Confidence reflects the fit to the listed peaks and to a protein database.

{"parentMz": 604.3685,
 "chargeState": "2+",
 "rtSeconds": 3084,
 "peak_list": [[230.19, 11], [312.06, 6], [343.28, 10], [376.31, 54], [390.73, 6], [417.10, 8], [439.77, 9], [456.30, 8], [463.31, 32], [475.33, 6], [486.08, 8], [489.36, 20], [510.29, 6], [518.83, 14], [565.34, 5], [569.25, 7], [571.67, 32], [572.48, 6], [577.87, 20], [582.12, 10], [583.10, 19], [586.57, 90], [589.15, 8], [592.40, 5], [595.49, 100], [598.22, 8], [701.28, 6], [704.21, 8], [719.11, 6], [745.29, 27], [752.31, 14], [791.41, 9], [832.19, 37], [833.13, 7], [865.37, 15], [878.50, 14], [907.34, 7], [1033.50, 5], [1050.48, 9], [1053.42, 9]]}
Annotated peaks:
376.31	y1 +K[+229.1629]
463.31	y2 +S
752.31	y5 +SSD
865.37	y6 +I
343.28	b1 +[+229.1629]-I
456.30	b2 +I
745.29	b5 +SSD
832.19	b6 +S
595.49	p-H2O²⁺
833.13	b6 isotope
Peptide call: [+229.1629]-IISSDSK[+229.1629]
Assignment confidence: highly likely, 90%
Other contenders: none
Formula: C47[13C]8H96N10[15N]2O17
Error: -0.1 ppm
Explained intensity: 45%
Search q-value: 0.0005
Protein: Diphthine methyltransferase (Dph7, Q9CYU6)
Location: 163-169
Organism: Mus musculus

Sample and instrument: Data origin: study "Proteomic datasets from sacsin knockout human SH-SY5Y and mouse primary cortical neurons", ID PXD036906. The material is from Mus musculus. The proteins underwent trypsin digestion. MS2 fragmentation method: CID. Expect fragment mass errors of up to 0.5 m/z.